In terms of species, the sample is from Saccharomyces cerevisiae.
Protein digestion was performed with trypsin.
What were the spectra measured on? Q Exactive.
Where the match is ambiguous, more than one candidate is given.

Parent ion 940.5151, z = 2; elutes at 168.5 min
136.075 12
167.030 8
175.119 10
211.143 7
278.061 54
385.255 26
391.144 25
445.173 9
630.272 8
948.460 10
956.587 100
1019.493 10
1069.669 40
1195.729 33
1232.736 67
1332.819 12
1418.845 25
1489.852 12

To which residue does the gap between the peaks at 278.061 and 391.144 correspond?
That is a gap of 113.083, so it matches leucine or isoleucine (L/I) (residue mass 113.084).

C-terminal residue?
Arginine, symbol R.

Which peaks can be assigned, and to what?
y1 +R 175.12
y3 +PL 385.26
y8 956.59
y9 +L 1069.67
y10 +Y 1232.74
y12 +SV 1418.85
y13 +A 1489.85
b2 +C[Methylthio]Q 278.06
b3 +L 391.14
b6-H2O 630.27
internal LP 211.14
imm(Y) 136.08

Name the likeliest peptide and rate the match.
1. C[Methylthio]QLASVYLPTFLIPLR | 0.99

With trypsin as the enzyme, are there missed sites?
There are none.